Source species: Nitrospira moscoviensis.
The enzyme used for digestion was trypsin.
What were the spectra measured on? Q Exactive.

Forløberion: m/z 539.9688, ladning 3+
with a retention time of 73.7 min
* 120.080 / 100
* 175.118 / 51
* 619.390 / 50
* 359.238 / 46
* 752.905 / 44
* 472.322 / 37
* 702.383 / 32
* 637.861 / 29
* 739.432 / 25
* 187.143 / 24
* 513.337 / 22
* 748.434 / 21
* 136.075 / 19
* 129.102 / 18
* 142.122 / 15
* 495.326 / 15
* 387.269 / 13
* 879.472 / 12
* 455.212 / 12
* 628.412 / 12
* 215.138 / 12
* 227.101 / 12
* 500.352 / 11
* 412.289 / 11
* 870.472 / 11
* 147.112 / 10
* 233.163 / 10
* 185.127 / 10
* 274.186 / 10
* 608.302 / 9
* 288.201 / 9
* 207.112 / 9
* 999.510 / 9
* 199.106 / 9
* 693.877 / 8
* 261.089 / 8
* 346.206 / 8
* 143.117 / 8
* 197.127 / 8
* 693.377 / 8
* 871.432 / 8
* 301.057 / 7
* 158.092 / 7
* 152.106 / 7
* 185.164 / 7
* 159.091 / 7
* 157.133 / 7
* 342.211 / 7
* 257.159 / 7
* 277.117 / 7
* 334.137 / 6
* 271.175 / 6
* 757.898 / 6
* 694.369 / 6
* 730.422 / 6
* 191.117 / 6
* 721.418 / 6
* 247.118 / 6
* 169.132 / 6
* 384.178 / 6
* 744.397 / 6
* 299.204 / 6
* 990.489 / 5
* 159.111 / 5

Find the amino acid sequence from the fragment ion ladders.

The precursor has m/z 539.9688 and charge 3+, which gives a neutral mass of 1616.885 Da.

y series, C-terminal end first, starting from the mass of water plus a proton (19.018):
y1 175.118: +156.100 = R
y2 288.201: +113.083 = L/I
y3 359.238: +71.037 = A
y4 472.322: +113.084 = L/I
y5 619.390: +147.068 = F
y6 748.434: +129.044 = E
y7 879.472: +131.038 = M
MH+ minus the last y ion: 738.42 = a gap, not read here

b ladder, read from the N-terminal end, beginning with a proton (1.007):
b? 299.204: +298.197 = a gap, not read here
b? 412.289: +113.085 = L/I
b? 513.337: +101.048 = T
b? 739.432: +226.095 = possibly E + P
b? 870.472: +131.040 = M
b? 999.510: +129.038 = E

So far the sequence reads [298.197 Da]LT[226.095 Da]MEFLALR, with masses in place of the unread parts. Read L as L or I.

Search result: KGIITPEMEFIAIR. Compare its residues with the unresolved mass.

298.197: KGI, 298.200 by calculation
226.095: PE, 226.095 by calculation
The peptide's calculated mass is 1616.896 Da.

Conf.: near certain, 99%
Identified fragments:
120.080	immonium F
157.133	internal IA-CO
158.092	y1-NH3
175.118	y1
185.127	internal IA
187.143	internal IT-CO
197.127	internal IT-H2O
199.106	internal TP
215.138	internal IT
227.101	internal PE
261.089	internal EM
271.175	y2-NH3
277.117	internal EF
288.201	y2
299.204	b3
342.211	y3-NH3
359.238	y3
412.289	b4
472.322	y4
495.326	b5-H2O
513.337	b5
619.390	y5
721.418	b7-H2O
730.422	y6-H2O
739.432	b7
748.434	y6
870.472	b8
879.472	y7
999.510	b9